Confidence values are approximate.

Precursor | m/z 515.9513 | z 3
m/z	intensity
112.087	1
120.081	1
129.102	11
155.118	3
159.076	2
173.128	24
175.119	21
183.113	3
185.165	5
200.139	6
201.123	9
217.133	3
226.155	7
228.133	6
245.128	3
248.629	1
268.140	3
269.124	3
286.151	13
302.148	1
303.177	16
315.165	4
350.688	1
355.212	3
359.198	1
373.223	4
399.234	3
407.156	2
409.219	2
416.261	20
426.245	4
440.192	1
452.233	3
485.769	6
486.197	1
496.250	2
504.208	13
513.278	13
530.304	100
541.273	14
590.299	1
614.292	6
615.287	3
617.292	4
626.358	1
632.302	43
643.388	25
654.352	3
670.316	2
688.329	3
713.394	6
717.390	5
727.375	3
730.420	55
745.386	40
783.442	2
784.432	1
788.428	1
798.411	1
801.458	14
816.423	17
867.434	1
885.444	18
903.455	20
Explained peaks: y1 +R = 175.12 | y2 +Q = 303.18 | y3 +I = 416.26 | y4 +N = 530.30 | y5 +L = 643.39 | y6 +S = 730.42 | y7 +A = 801.46 | b2 +KP = 226.16 | b3 +F = 373.22 | b6 +GSD = 632.30 | b7 +L = 745.39 | b8 +A = 816.42 | b9 +S = 903.46 | b9(2+) = 452.23 | y2-17 = 286.15 | y3-17 = 399.23 | y4-17 = 513.28 | y5-17 = 626.36 | y6-17 = 713.39 | y7-18 = 783.44 | y7-17 = 784.43 | b3-18 = 355.21 | b6-18 = 614.29 | b7-18 = 727.38 | b8-18 = 798.41 | b9-18 = 885.44 | a7 = 717.39 | a8 = 788.43 | internal-AS = 159.08 | internal-SL-28 = 173.13 | internal-SL-18 = 183.11 | internal-LN-28 = 200.14 | internal-SL = 201.12 | internal-PF-28 = 217.13 | internal-LN = 228.13 | internal-PF = 245.13 | internal-PFG = 302.15 | internal-SLN = 315.17 | internal-FGSD = 407.16 | internal-PFGSD = 504.21 | internal-PFGSDL = 617.29 | Imm-R-17 = 112.09 | Imm-F = 120.08
Best match: KPFGSDLASLNIQR (possible, 50%) / KPFGSDLASINIQR (possible, 50%)
Neutral mass: 1544.832 Da

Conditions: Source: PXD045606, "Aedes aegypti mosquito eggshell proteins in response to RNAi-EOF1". This one is from Aedes aegypti aegypti. Experimental condition: material: eggshell from mature ovarian follicles; extract: 6 M guanidine hydrochloride extraction, gel band; time: 4 days after blood meal. The digest was prepared with trypsin. The instrument in this experiment was Q Exactive Plus.